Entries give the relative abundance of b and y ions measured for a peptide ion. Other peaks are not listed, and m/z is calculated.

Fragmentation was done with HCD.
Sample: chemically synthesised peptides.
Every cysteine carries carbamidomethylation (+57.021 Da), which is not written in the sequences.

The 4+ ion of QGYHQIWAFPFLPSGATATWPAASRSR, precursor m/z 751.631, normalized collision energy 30
* 758.387 -> 100 "y15++"
* 936.989 -> 28 "y18++"
* 505.927 -> 11 "y15+++"
* 1131.537 -> 11 "b9"
* 814.929 -> 10 "y16++"
* 709.860 -> 9 "y14++"
* 984.469 -> 8 "b8"
* 888.463 -> 7 "y17++"
* 492.738 -> 6 "b8++"
* 666.344 -> 6 "y13++"
* 614.799 -> 5 "b10++"
* 566.272 -> 4 "b9++"
* 624.995 -> 4 "y18+++"
* 727.352 -> 4 "b6"
* 457.219 -> 2 "b7++"
* 543.622 -> 2 "y16+++"
* 602.315 -> 2 "y11++"
* 614.268 -> 2 "b5"
* 688.333 -> 2 "b11++"
* 744.411 -> 2 "y7"
* 913.432 -> 2 "b7"
* 1010.524 -> 2 "y19++"
* 637.834 -> 1 "y12++"

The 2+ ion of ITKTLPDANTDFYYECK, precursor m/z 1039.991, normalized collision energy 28
* 1522.615 -> 100 "y12"
* 557.366 -> 50 "b5"
* 444.282 -> 32 "b4"
* 932.925 -> 29 "y15++"
* 343.234 -> 21 "b3"
* 307.143 -> 18 "y2"
* 909.381 -> 16 "y6"
* 599.249 -> 13 "y4"
* 762.313 -> 13 "y5"
* 983.449 -> 13 "y16++"
* 1310.536 -> 13 "y10"
* 436.186 -> 8 "y3"
* 1635.700 -> 8 "y13"
* 1736.747 -> 8 "y14"
* 215.139 -> 5 "b2"
* 761.811 -> 5 "y12++"
* 769.445 -> 5 "b7"
* 1024.408 -> 5 "y7"
* 1125.456 -> 5 "y8"
* 1170.600 -> 5 "b11"
* 1239.499 -> 5 "y9"
* 1425.563 -> 5 "y11"
* 818.353 -> 3 "y13++"
* 840.483 -> 3 "b8"
* 1480.732 -> 3 "b13"

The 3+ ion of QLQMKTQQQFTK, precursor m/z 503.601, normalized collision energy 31
* 570.298 -> 100 "y9++"
* 634.327 -> 83 "y10++"
* 504.777 -> 77 "y8++"
* 880.452 -> 73 "y7"
* 651.346 -> 44 "y5"
* 147.113 -> 42 "y1"
* 248.160 -> 42 "y2"
* 395.229 -> 35 "y3"
* 779.405 -> 31 "y6"
* 523.287 -> 29 "y4"
* 242.150 -> 27 "b2"
* 690.869 -> 23 "y11++"
* 1008.547 -> 19 "y8"
* 440.730 -> 6 "y7++"
* 681.845 -> 6 "b11++"
* 1139.588 -> 6 "y9"
* 493.758 -> 4 "b8++"
* 326.177 -> 2 "y5++"

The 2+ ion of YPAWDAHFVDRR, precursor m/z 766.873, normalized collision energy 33
* 175.119 -> 100 "y1"
* 331.220 -> 76 "y2"
* 450.744 -> 55 "y7++"
* 685.342 -> 41 "y11++"
* 1202.526 -> 30 "b10"
* 633.267 -> 26 "b5"
* 261.123 -> 19 "b2"
* 900.480 -> 18 "y7"
* 332.160 -> 16 "b3"
* 636.815 -> 15 "y10++"
* 601.297 -> 14 "y9++"
* 415.225 -> 10 "y6++"
* 841.363 -> 9 "b7"
* 988.431 -> 9 "b8"
* 1358.628 -> 9 "b11"
* 704.304 -> 5 "b6"
* 1087.500 -> 5 "b9"
* 508.257 -> 4 "y8++"
* 518.240 -> 4 "b4"
* 692.384 -> 4 "y5"
* 829.443 -> 4 "y6"
* 1015.507 -> 4 "y8"
* 446.247 -> 2 "y3"
* 545.315 -> 2 "y4"
* 679.817 -> 2 "b11++"
* 1272.623 -> 2 "y10"
* 1201.586 -> 1 "y9"

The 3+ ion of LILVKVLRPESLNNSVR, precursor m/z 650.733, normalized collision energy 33
* 862.513 -> 100 "y15++"
* 756.436 -> 97 "y13++"
* 805.970 -> 72 "y14++"
* 227.175 -> 48 "b2"
* 692.389 -> 48 "y12++"
* 642.855 -> 19 "y11++"
* 340.259 -> 17 "b3"
* 1015.517 -> 13 "y9"
* 175.119 -> 10 "y1"
* 789.421 -> 6 "y7"
* 919.055 -> 6 "y16++"
* 586.313 -> 5 "y10++"
* 468.342 -> 2 "b8++"
* 475.262 -> 2 "y4"
* 589.305 -> 2 "y5"
* 508.262 -> 1 "y9++"
* 702.389 -> 1 "y6"